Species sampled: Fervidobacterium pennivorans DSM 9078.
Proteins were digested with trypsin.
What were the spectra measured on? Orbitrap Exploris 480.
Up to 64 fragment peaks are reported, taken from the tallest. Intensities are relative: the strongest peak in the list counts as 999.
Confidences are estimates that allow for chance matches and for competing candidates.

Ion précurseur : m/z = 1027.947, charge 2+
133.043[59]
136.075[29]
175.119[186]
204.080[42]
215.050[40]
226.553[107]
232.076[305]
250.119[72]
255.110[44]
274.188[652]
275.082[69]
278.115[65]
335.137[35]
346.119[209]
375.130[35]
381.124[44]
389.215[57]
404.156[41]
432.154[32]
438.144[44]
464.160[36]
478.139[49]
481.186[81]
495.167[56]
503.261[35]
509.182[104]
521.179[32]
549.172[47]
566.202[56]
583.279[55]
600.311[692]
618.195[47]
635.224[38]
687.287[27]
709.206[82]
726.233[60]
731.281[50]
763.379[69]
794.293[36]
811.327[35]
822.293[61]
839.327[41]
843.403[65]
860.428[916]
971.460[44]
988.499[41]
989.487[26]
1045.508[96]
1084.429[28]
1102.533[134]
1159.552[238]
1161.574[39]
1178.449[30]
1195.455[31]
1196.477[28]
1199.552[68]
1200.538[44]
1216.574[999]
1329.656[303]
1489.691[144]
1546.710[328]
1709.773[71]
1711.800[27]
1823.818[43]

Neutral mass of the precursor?
By the relation M = (m/z − 1.00728) × 2, M is 2053.879 Da.

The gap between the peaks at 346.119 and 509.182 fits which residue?
The gap is 163.063, which matches tyrosine (Y), residue mass 163.063.

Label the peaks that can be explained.
y(1) +R 175.119
y(2) +V 274.188
y(3) +D 389.215
y(4) +N 503.261
y(5) +P 600.311
y(6) +Y 763.379
y(7) +P 860.428
y(9) +GQ 1045.508
y(10) +G 1102.533
y(11) +G 1159.552
y(12) +G 1216.574
y(13) +I 1329.656
y(14) +C[+57.0215] 1489.691
y(15) +G 1546.710
y(16) +Y 1709.773
y(17) +N 1823.818
b(2) +AC[+57.0215] 232.076
b(3) +N 346.119
b(4) +Y 509.182
b(5) +G 566.202
b(6) +C[+57.0215] 726.233
b(7) +I 839.327
b(12) 1195.455
y(5)-NH3 583.279
y(7)-NH3 843.403
y(8)-NH3 971.460
y(12)-NH3 1199.552
b(5)-NH3 549.172
b(6)-NH3 709.206
b(7)-NH3 822.293
b(12)-NH3 1178.449
a(2) 204.080
a(4) 481.186
a(7) 811.327
int(NY-CO) 250.119
int(C[+57.0215]N) 275.082
int(NY) 278.115
int(NYG) 335.137
int(YGC[+57.0215]) 381.124
int(C[+57.0215]NY) 438.144
int(C[+57.0215]NYG) 495.167
imm(C(cam)) 133.043
imm(Y) 136.075

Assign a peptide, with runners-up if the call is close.
1. AC[+57.0215]NYGC[+57.0215]IGGGGQPYPNDVR, very high, 99%